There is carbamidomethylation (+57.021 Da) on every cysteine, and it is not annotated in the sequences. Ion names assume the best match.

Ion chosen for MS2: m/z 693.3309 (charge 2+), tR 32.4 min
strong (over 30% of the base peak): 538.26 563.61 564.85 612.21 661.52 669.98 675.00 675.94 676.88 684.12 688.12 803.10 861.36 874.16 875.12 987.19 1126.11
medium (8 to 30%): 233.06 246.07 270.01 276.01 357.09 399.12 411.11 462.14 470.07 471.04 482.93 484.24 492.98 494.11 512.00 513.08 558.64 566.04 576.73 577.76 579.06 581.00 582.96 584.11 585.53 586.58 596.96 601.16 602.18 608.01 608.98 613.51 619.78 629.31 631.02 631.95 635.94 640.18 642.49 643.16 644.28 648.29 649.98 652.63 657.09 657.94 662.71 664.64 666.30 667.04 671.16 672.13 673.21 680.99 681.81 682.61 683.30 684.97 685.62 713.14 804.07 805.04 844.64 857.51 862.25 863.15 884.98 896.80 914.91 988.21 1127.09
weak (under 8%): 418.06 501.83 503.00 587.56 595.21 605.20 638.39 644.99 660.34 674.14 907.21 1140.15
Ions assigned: y2 +AR = 246.07; y4 +TD = 462.14; y6 +PE = 688.12; y7 +D = 803.10; y8 +A = 874.16; y9 +L = 987.19; b3 +TPA = 270.01; b4 +E = 399.12; b5 +L = 512.00; b11 = 1140.15; b9-NH3 = 907.21; b5-H2O or y9²⁺ = 494.11; precursor-H2O²⁺ = 684.12; y7 M+1 = 804.07; y8 M+1 = 875.12; y9 M+1 = 988.21
ID: TPAELADPETDAR (confidence 99%)
PTMs: none | Calculated monoisotopic mass: 1384.6470 Da | Explained intensity: 23% | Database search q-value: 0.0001 | Precursor neutral mass: 1384.647 Da

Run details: Protease for the digest: trypsin. Spectra were acquired by CID fragmentation. Fragment m/z values are accurate only to about 0.5.